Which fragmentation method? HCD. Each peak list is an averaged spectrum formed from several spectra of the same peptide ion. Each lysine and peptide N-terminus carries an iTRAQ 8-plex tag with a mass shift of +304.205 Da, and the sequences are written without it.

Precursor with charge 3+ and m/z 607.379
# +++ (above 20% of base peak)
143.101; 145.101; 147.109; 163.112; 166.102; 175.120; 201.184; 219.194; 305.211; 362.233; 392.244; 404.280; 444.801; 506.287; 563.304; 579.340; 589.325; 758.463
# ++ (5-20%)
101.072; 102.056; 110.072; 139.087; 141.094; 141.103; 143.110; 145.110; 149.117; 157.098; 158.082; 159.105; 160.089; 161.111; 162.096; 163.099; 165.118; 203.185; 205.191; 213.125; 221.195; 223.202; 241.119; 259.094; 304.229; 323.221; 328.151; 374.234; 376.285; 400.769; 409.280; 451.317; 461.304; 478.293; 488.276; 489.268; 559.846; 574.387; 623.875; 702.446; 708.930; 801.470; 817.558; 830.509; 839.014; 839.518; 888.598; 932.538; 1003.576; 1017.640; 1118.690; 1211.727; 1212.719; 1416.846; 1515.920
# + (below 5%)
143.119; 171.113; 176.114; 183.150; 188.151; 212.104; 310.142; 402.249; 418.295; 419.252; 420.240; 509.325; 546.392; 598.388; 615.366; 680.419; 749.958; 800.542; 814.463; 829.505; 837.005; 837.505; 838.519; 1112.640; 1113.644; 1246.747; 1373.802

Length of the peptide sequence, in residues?
The peptide is 11 residues long.

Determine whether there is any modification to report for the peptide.
No, nothing to report.

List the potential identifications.
VGLQTEAPLKR
Probability: 99%

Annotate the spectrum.
101.07 imm Q, 102.06 imm E, 175.12 y1, 305.21 whole tag, 376.29 a1, 400.77 y4-NH3^2, 404.28 b1, 409.28 y4^2, 444.80 y5^2, 461.30 b2, 509.33 y6^2, 546.39 a3, 559.85 y7^2, 574.39 b3, 615.37 y8-NH3^2, 623.88 y8^2, 680.42 y9^2, 702.45 b4, 708.93 y10^2, 817.56 y4, 888.60 y5, 932.54 b6, 1003.58 b7, 1017.64 y6, 1118.69 y7, 1246.75 y8, 1416.85 y10

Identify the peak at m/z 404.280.
Ion b1 is the peak at m/z 404.280: the first residue (V), charge 1+.

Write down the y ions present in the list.
y1, y4, y5, y6, y7, y8, y9 and y10.

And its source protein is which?
Formate acetyltransferase 1 (pflB, P09373), residues 98 to 108.